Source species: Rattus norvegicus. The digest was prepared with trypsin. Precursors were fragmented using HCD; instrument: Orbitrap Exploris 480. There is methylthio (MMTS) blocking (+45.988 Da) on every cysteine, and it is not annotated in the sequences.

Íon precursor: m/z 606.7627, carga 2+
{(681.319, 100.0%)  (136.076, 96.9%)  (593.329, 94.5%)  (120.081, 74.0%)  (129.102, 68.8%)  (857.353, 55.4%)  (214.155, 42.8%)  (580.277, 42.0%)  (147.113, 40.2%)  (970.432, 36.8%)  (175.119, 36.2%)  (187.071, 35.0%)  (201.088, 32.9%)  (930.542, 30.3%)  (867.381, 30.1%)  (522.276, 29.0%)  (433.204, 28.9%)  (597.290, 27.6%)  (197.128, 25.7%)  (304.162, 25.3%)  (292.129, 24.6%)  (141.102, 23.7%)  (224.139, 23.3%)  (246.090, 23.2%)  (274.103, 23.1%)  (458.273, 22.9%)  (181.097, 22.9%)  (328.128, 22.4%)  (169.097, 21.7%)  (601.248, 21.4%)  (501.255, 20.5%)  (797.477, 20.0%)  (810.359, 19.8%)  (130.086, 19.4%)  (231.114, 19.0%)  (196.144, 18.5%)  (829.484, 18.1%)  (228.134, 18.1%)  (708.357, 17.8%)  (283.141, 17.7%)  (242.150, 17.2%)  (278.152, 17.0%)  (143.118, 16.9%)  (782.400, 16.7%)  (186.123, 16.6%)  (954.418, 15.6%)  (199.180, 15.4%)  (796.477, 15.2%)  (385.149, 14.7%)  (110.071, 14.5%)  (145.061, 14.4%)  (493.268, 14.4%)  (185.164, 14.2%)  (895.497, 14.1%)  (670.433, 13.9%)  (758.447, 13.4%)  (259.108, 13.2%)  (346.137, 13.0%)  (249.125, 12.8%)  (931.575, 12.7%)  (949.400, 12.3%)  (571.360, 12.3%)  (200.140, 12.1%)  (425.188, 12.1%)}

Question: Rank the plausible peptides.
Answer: (-17.03)-QFSGETFEER
Posterior probability: 0.99

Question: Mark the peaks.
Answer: imm. F 120.08; y1 175.12; a2 231.11; b2 259.11; int. SGE 274.10; int. FSG 292.13; y2 304.16; b3-18 328.13; b3 346.14; b4-18 385.15; y7-18^2+ 425.19; y3 433.20; y4 580.28; y5 681.32; y6 810.36; y7 867.38; y8 954.42
Further peaks fit a co-eluting peptide: QLICDPSYVK, 2+, precursor 606.29. Ions: y1 147.11; b2 242.15; y5 593.33; y6 708.36; y7 857.35; y8 970.43